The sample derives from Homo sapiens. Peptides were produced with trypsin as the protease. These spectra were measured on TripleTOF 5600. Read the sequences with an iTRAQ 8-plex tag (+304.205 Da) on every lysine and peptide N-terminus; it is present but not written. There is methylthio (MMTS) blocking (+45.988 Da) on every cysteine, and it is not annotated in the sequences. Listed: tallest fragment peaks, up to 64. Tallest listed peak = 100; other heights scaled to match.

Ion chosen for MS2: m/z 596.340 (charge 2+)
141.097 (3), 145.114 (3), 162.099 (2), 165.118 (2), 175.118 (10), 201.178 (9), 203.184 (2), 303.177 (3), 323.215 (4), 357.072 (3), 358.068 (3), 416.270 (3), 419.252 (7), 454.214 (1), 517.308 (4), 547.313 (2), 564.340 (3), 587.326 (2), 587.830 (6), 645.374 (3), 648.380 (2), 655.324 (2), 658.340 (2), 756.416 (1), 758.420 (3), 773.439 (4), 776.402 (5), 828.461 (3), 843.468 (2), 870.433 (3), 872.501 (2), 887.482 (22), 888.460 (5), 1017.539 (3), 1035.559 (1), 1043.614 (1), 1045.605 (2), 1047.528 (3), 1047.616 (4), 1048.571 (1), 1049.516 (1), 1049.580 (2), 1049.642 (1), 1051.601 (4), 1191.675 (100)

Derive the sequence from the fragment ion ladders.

In neutral form, the 2+ precursor at m/z 596.340 has a mass of 1190.665 Da.

Reading the y ions from the C-terminus, with water plus a proton (19.018) as the start:
y1 175.118: +156.100 = R
y(n) 303.177: +128.059 = possibly Q, or A + G (order not shown)
y(n) 416.270: +113.093 = L/I
y(n) 517.308: +101.038 = T
y(n) 645.374: +128.066 = Q
y(n) 773.439: +128.065 = Q
Last y ion to MH+: 418.23 = N with the terminal +304.21

For the b series, read from the N-terminus and start from a proton (1.007):
b1 419.252: +418.245 = N with the terminal +304.21
b2 547.313: +128.061 = Q

That gives NQQTL<gap 128.059>R; these steps do not settle the rest. I and L are not distinguished.

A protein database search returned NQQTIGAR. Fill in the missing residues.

GA accounts for the 128.059 gap (calc. 128.059).
The whole peptide comes to 1190.667 Da, against 1190.665 measured.

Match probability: 99%
Fragment assignments: 1191.675 precursor, 175.118 y1, 419.252 b1, 587.830 precursor-NH3²⁺, 773.439 y7, 517.308 y5, 303.177 y3, 416.270 y4, 645.374 y6, 758.420 b4-H2O, 547.313 b2, 587.326 precursor-H2O²⁺, 658.340 b3-NH3